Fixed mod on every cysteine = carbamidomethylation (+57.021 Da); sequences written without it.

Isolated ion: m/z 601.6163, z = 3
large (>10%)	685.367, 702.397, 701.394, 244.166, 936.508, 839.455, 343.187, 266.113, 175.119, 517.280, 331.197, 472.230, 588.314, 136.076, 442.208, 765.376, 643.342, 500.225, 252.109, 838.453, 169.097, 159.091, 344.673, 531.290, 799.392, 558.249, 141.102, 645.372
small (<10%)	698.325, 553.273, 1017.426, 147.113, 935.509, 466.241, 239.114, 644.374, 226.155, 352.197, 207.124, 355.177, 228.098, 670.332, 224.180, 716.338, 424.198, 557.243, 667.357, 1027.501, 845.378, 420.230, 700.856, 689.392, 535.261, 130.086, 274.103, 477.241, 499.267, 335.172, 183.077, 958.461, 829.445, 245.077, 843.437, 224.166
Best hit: LTHNSYEDGTPAWSPK [99%]
Calculated mass: 1801.8271 Da
Intensity explained: 44%
Bonds covered: 13 of 15
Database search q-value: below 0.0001
From protein: Protein tolB (KK1_009178, A0A151TSH3)
Position in protein: 486-501
Neutral mass: 1801.827 Da
Order taken from the database: L1-H3
Fragment ions: {"130.086": "y(1)-NH3", "136.076": "imm(Y)", "147.113": "y(1)", "159.091": "imm(W)", "226.155": "y(2)-H2O", "244.166": "y(2)", "274.103": "internal DGT", "331.197": "y(3)", "343.187": "y(6)^2", "352.197": "b(3)", "355.177": "internal PAW", "442.208": "internal PAWS", "466.241": "b(4)", "499.267": "y(4)-H2O", "517.280": "y(4)", "535.261": "b(5)-H2O", "553.273": "b(5)", "588.314": "y(5)", "667.357": "y(6)-H2O", "685.367": "y(6)", "698.325": "b(6)-H2O", "716.338": "b(6)", "843.437": "y(8)", "845.378": "b(7)", "958.461": "y(9)", "1017.426": "b(9)"}

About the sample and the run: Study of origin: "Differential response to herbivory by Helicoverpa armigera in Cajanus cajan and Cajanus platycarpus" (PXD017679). The material is from Cajanus cajan. Sample conditions: material: leaf. Proteins were subjected to digestion with trypsin. The data come from Q Exactive HF.